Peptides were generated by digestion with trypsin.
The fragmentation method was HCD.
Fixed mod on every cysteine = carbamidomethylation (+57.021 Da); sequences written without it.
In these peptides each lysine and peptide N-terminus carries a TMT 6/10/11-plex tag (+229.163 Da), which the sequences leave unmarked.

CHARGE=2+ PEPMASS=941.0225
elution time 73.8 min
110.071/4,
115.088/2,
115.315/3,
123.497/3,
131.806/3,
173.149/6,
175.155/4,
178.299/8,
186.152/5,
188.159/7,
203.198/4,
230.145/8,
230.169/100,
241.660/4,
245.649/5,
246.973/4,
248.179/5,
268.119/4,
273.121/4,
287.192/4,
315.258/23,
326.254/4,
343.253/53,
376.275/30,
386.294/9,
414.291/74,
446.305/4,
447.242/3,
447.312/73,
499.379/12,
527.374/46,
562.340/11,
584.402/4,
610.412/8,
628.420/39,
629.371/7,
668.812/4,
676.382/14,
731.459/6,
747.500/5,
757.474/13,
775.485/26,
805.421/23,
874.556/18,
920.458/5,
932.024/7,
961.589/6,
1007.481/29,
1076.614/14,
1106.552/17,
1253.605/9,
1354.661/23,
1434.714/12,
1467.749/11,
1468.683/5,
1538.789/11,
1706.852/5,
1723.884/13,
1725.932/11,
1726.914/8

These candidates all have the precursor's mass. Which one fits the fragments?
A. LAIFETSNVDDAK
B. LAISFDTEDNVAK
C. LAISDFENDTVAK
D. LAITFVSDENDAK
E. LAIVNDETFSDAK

D, sequence LAITFVSDENDAK. b and y ions matched to peaks: 10 for A, 9 for B, 9 for C, 21 for D and 10 for E.

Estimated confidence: 99%
Peak identities: {"tag ion": 230.169, "b2+": 414.291, "y2+": 447.312, "b1+": 343.253, "b3+": 527.374, "b4+": 628.420, "y1+": 376.275, "y7+": 1007.481, "b5+": 775.485, "a1+": 315.258, "y5+": 805.421, "y10+": 1354.661, "b6+": 874.556, "y8+": 1106.552, "b8+": 1076.614, "y4+": 676.382, "b5-H2O+": 757.474, "a3+": 499.379, "b11+": 1434.714, "y12+": 1538.789, "y11+": 1467.749, "y3+": 562.340, "y9+": 1253.605, "a2+": 386.294, "b4-H2O+": 610.412, "precursor-H2O++": 932.024, "b7+": 961.589, "y6+": 920.458}